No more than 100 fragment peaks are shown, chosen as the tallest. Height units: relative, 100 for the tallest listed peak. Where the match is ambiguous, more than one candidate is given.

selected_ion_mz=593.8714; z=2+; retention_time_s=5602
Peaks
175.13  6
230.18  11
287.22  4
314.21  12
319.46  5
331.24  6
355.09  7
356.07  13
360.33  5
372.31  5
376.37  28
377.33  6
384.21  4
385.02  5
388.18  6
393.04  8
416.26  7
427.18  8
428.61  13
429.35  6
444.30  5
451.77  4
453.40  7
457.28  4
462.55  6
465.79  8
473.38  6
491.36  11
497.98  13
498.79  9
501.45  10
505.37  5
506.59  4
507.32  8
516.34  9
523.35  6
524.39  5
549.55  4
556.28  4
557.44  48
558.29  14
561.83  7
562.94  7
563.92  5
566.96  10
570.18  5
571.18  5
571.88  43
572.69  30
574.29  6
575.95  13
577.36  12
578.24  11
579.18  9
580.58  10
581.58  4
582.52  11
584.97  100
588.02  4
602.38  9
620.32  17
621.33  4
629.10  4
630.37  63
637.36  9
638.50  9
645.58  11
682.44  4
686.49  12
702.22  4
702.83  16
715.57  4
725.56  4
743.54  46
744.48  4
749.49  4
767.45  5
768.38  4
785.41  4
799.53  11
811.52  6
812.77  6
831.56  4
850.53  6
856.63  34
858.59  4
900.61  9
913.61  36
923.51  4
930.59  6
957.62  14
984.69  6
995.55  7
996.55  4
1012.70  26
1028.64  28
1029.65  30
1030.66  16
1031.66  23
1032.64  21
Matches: {"(+229.16)-GTIEILGVR": 0.99}
Formula: C50[13C]4H96N13[15N]O15 | Theoretical neutral mass: 1185.7284 Da | Precursor mass error: -0.1 ppm | Share of listed intensity explained: 39% | Bonds covered: 8 of 8 | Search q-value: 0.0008 | Precursor neutral mass: 1185.728 Da | Residues whose order the peaks leave open: none
Fragment ions: y1 175.13, y3 331.24, y4 444.30, y5 557.44, y6 686.49, y7 799.53, y8 900.61, b1 287.22, b3 501.45, b4 630.37, b5 743.54, b6 856.63, b7 913.61, b8 1012.70, y3-NH3 314.21, b5-H2O 725.56, a2 360.33, a3 473.38, a8 984.69, prec-H2O++ 584.97, y5 isotope 558.29, b5 isotope 744.48

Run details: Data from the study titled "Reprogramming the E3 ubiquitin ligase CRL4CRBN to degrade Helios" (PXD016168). Sample: Homo sapiens. Peptides were produced with trypsin as the protease. Recorded with CID fragmentation (instrument: Orbitrap Fusion Lumos). Fragment m/z values are accurate only to about 0.5.